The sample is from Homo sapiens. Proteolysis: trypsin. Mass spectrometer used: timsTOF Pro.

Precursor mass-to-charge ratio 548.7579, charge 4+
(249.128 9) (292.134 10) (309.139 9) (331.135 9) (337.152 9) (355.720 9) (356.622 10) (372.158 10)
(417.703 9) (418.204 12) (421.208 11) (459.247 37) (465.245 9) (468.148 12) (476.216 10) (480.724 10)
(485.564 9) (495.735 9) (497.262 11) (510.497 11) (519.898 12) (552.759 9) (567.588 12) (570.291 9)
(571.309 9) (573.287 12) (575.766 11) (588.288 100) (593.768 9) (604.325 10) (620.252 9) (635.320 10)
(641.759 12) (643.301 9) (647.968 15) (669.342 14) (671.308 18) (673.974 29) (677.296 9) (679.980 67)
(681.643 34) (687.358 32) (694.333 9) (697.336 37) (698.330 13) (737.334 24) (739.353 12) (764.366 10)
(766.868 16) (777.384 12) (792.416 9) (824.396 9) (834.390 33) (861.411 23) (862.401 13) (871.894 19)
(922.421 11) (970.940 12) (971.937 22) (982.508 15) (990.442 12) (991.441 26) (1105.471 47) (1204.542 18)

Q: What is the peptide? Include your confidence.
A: GPPPTNGVMHVDEC[Propionamide]VEFHR
Chance of being right: 99%

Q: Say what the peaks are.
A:
459.247  y3 +FHR
588.288  y4 +E
687.358  y5 +V
861.411  y6 +C[Propionamide]
990.442  y7 +E
495.735  y7(2+)
1105.471  y8 +D
1204.542  y9 +V
671.308  y10(2+) +H
871.894  y14(2+)
922.421  y15(2+) +T
970.940  y16(2+) +P
679.980  y17(3+) +P
669.342  y5-H2O
593.768  y9-H2O(2+)
834.390  b9-NH3

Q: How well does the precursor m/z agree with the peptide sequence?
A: Error +3.9 ppm vs. calculated m/z 548.7557.

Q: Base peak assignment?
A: m/z 588.288 is identified as y4, representing the last 4 residues (EFHR), charge 1+.

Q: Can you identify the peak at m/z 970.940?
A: m/z 970.940: y16(2+), the last 16 residues (PTNGVMHVDECVEFHR), charge 2+.